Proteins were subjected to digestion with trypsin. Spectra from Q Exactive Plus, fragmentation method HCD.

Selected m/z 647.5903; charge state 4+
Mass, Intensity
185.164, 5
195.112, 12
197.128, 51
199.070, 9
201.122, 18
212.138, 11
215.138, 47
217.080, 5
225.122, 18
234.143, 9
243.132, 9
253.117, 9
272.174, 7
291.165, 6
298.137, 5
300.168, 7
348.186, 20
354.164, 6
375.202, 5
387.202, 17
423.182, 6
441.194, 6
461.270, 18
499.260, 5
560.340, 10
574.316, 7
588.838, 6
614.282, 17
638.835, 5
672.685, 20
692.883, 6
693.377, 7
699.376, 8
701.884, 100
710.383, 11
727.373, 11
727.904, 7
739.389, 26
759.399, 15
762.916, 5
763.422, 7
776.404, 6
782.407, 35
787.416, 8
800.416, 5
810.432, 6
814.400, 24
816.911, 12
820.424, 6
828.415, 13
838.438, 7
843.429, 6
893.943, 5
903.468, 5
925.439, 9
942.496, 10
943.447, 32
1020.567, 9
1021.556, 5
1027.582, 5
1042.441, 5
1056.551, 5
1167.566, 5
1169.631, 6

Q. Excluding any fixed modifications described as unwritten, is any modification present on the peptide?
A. Yes, report deamidation on N10 and deamidation on N11.

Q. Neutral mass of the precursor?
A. In daltons, 2586.332, from (m/z − 1.00728) × 4.

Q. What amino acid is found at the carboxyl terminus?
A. Lysine, symbol K.

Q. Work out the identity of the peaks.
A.
ion	m/z
y2	234.143
y3	291.165
y4	348.186
y5	461.270
y6	560.340
y10	1020.567
y11(2+)	588.838
y13(2+)	701.884
y14(2+)	759.399
y15(2+)	816.911
y19(3+)	672.685
y20(3+)	710.383
y21(3+)	739.389
y22(3+)	782.407
b2	243.132
y13-18(2+)	692.883
y13-17(2+)	693.377
y20-17(2+)	1056.551
b2-18	225.122
b3-18	354.164
b4-18	441.194
b8-18	838.438
b11-18	1167.566
a2	215.138
int ES-18	199.070
int SL	201.122
int ES	217.080

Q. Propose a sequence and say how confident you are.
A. EIESLGRAVN(deam)N(deam)PERPYTVVLGGSK, 98%

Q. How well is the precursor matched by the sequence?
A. The calculated m/z is 647.5895, so the error is +1.2 ppm.